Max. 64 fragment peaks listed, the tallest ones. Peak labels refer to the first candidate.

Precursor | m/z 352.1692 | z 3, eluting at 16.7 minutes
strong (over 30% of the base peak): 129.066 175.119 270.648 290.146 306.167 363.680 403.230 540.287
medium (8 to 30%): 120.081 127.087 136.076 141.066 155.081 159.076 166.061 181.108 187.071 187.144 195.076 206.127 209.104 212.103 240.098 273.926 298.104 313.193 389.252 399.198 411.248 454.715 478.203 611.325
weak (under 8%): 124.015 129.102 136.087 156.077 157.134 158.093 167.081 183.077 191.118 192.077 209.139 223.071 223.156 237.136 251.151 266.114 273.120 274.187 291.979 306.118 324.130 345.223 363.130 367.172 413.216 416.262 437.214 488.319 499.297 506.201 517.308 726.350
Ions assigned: 270.648 y4 2+; 403.230 y3; 175.119 y1; 306.167 y5 2+; 540.287 y4; 290.146 y2; 363.680 y6 2+; 454.715 y8-NH3 2+; 209.104 int AH; 399.198 y7 2+; 240.098 b2-H2O; 159.076 int AD-CO; 611.325 y5; 187.071 int AD; 181.108 int AH-CO; 273.120 y2-NH3; 251.151 int HI; 223.156 int HI-CO; 324.130 int DAH; 158.093 y1-NH3; 726.350 y6; 437.214 int DAHI
Proposed peptides:
1. EQADAHIDR: 99%
Mods: none
Formula: C42H67N15O17
Calculated monoisotopic mass: 1053.4839 Da
Error: +1.7 ppm
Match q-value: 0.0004
Source protein: Proteasome 26S subunit (PTSG_03599, F2U624)
Protein positions: 522-530
Species: Salpingoeca rosetta
Precursor neutral mass: 1053.486 Da

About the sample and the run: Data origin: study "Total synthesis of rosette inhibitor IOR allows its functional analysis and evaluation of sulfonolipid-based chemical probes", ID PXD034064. Peptides were produced with trypsin as the protease.